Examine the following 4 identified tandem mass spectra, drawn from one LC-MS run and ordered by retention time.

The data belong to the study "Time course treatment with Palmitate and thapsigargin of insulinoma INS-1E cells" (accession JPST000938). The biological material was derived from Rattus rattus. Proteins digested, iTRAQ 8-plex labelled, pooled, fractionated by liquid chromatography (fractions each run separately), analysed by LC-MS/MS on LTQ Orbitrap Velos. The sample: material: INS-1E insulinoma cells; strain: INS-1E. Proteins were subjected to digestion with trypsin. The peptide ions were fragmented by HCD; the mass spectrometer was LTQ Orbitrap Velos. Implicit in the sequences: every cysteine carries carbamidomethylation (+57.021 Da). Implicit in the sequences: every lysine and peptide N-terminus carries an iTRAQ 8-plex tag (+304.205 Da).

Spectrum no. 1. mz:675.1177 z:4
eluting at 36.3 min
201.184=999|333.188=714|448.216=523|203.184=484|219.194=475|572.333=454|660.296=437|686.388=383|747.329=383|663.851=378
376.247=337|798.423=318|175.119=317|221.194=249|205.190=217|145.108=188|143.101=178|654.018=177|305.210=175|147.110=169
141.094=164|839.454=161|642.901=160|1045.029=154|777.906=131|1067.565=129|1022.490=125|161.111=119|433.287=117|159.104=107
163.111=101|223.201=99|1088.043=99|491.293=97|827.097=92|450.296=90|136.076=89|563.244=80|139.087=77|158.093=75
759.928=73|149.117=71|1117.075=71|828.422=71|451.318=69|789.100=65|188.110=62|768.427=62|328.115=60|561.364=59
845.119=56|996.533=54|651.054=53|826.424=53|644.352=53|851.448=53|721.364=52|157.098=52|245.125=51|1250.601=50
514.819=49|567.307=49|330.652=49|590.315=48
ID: AGKYDLDFKSPDDASR
ID confidence: near certain, 99%
Other contenders: none
Labelled peaks:
201.184=999 unassigned|333.188=714 y3|448.216=523 y4|203.184=484 unassigned|219.194=475 unassigned|572.333=454 b5^2+|660.296=437 y6|686.388=383 b7^2+|747.329=383 y7|663.851=378 y9^2+
376.247=337 b1|798.423=318 unassigned|175.119=317 y1|221.194=249 unassigned|205.190=217 unassigned|145.108=188 unassigned|143.101=178 unassigned|654.018=177 unassigned|305.210=175 tag ion|147.110=169 unassigned
141.094=164 unassigned|839.454=161 unassigned|642.901=160 unassigned|1045.029=154 unassigned|777.906=131 y11^2+|1067.565=129 unassigned|1022.490=125 unassigned|161.111=119 unassigned|433.287=117 unassigned|159.104=107 unassigned
163.111=101 unassigned|223.201=99 unassigned|1088.043=99 unassigned|491.293=97 unassigned|827.097=92 unassigned|450.296=90 unassigned|136.076=89 imm Y|563.244=80 y5|139.087=77 unassigned|158.093=75 y1-NH3
759.928=73 b8^2+|149.117=71 unassigned|1117.075=71 unassigned|828.422=71 unassigned|451.318=69 unassigned|789.100=65 b13^3+|188.110=62 unassigned|768.427=62 int. GKYD|328.115=60 int. PDD|561.364=59 unassigned
845.119=56 unassigned|996.533=54 unassigned|651.054=53 b9^3+|826.424=53 y12-H2O^2+|644.352=53 unassigned|851.448=53 unassigned|721.364=52 y10^2+|157.098=52 unassigned|245.125=51 y2-NH3|1250.601=50 unassigned
514.819=49 b4^2+|567.307=49 unassigned|330.652=49 y6^2+|590.315=48 y8^2+

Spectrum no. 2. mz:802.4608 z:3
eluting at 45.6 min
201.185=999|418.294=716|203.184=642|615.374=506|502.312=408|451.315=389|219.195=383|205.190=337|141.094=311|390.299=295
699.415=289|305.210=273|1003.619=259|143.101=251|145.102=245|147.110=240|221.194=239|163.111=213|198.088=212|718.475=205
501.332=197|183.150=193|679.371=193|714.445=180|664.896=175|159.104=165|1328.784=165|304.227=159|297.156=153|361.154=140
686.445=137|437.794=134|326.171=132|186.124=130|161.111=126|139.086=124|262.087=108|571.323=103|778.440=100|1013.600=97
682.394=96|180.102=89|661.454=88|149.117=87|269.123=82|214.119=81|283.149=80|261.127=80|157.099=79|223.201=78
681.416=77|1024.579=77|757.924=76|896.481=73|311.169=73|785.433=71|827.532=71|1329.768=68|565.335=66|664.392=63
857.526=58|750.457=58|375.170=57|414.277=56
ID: IM[Oxidation]NVIGEPIDERGPIK
ID confidence: near certain, 99%
Other contenders: none
Labelled peaks:
201.185=999 unassigned|418.294=716 b1|203.184=642 unassigned|615.374=506 b3-CH4SO|502.312=408 y6^2+|451.315=389 y1|219.195=383 unassigned|205.190=337 unassigned|141.094=311 unassigned|390.299=295 a1
699.415=289 unassigned|305.210=273 tag ion|1003.619=259 y6|143.101=251 unassigned|145.102=245 unassigned|147.110=240 unassigned|221.194=239 unassigned|163.111=213 unassigned|198.088=212 unassigned|718.475=205 y4
501.332=197 b2-CH4SO|183.150=193 unassigned|679.371=193 b3|714.445=180 b4-CH4SO|664.896=175 y9^2+|159.104=165 unassigned|1328.784=165 y9|304.227=159 unassigned|297.156=153 unassigned|361.154=140 int. M[Oxidation]NV
686.445=137 unassigned|437.794=134 y5^2+|326.171=132 int. PID|186.124=130 unassigned|161.111=126 unassigned|139.086=124 unassigned|262.087=108 unassigned|571.323=103 unassigned|778.440=100 b4|1013.600=97 b7-CH4SO
682.394=96 unassigned|180.102=89 unassigned|661.454=88 y3|149.117=87 unassigned|269.123=82 unassigned|214.119=81 unassigned|283.149=80 unassigned|261.127=80 unassigned|157.099=79 unassigned|223.201=78 unassigned
681.416=77 unassigned|1024.579=77 unassigned|757.924=76 y11^2+|896.481=73 unassigned|311.169=73 unassigned|785.433=71 unassigned|827.532=71 b5-CH4SO|1329.768=68 y9 isotope|565.335=66 b2|664.392=63 unassigned
857.526=58 unassigned|750.457=58 a4|375.170=57 unassigned|414.277=56 unassigned

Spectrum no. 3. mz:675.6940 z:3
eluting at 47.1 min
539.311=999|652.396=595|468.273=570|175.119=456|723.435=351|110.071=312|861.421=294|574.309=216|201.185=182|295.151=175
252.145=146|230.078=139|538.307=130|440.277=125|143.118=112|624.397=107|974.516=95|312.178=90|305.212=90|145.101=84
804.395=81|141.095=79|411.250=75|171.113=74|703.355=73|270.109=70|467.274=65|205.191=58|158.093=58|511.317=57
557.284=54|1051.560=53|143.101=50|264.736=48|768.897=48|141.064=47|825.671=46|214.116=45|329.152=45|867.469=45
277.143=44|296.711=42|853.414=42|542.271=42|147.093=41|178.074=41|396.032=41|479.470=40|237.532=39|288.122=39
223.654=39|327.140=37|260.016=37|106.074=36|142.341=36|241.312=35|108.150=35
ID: YAIAVNDLGTEYVHR
ID confidence: near certain, 99%
Other contenders: none
Labelled peaks:
539.311=999 b2|652.396=595 b3|468.273=570 b1|175.119=456 y1|723.435=351 b4|110.071=312 imm H|861.421=294 y7|574.309=216 y4|201.185=182 unassigned|295.151=175 y2-NH3
252.145=146 unassigned|230.078=139 int. ND|538.307=130 unassigned|440.277=125 a1|143.118=112 int. AV-CO|624.397=107 a3|974.516=95 y8|312.178=90 y2|305.212=90 tag ion|145.101=84 unassigned
804.395=81 y6|141.095=79 unassigned|411.250=75 y3|171.113=74 int. AV|703.355=73 y5|270.109=70 int. GTE-H2O|467.274=65 unassigned|205.191=58 unassigned|158.093=58 y1-NH3|511.317=57 a2
557.284=54 y4-NH3|1051.560=53 b7|143.101=50 unassigned|264.736=48 unassigned|768.897=48 unassigned|141.064=47 unassigned|825.671=46 unassigned|214.116=45 int. VN|329.152=45 unassigned|867.469=45 unassigned
277.143=44 unassigned|296.711=42 unassigned|853.414=42 unassigned|542.271=42 unassigned|147.093=41 unassigned|178.074=41 unassigned|396.032=41 unassigned|479.470=40 unassigned|237.532=39 unassigned|288.122=39 int. GTE
223.654=39 unassigned|327.140=37 unassigned|260.016=37 unassigned|106.074=36 unassigned|142.341=36 unassigned|241.312=35 unassigned|108.150=35 unassigned

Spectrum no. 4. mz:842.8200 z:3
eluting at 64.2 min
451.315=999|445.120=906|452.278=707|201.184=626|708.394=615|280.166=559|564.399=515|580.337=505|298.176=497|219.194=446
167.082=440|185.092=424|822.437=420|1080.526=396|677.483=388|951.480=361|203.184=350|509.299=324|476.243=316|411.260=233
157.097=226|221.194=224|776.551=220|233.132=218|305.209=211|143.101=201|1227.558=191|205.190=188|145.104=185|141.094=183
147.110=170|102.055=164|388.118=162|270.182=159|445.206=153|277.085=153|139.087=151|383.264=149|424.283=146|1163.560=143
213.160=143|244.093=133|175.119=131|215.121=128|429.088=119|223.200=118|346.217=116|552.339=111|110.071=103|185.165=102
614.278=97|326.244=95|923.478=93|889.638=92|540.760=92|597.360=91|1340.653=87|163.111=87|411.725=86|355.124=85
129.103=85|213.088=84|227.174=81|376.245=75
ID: FGAQNEEM[Oxidation]LPSILVLLK
ID confidence: near certain, 99%
Other contenders: none
Labelled peaks:
451.315=999 y1|445.120=906 unassigned|452.278=707 b1|201.184=626 unassigned|708.394=615 b4|280.166=559 int. LPS-H2O|564.399=515 y2|580.337=505 b3|298.176=497 int. LPS|219.194=446 unassigned
167.082=440 unassigned|185.092=424 unassigned|822.437=420 b5|1080.526=396 b7|677.483=388 y3|951.480=361 b6|203.184=350 unassigned|509.299=324 b2|476.243=316 unassigned|411.260=233 int. LPSI
157.097=226 unassigned|221.194=224 unassigned|776.551=220 y4|233.132=218 unassigned|305.209=211 tag ion|143.101=201 unassigned|1227.558=191 b8|205.190=188 unassigned|145.104=185 unassigned|141.094=183 unassigned
147.110=170 unassigned|102.055=164 imm E|388.118=162 unassigned|270.182=159 unassigned|445.206=153 int. M[Oxidation]LPS|277.085=153 unassigned|139.087=151 unassigned|383.264=149 unassigned|424.283=146 a1|1163.560=143 b8-CH4SO
213.160=143 unassigned|244.093=133 unassigned|175.119=131 unassigned|215.121=128 unassigned|429.088=119 unassigned|223.200=118 unassigned|346.217=116 unassigned|552.339=111 a3|110.071=103 unassigned|185.165=102 unassigned
614.278=97 unassigned|326.244=95 int. ILV|923.478=93 a6|889.638=92 y5|540.760=92 unassigned|597.360=91 unassigned|1340.653=87 unassigned|163.111=87 unassigned|411.725=86 unassigned|355.124=85 unassigned
129.103=85 unassigned|213.088=84 unassigned|227.174=81 unassigned|376.245=75 unassigned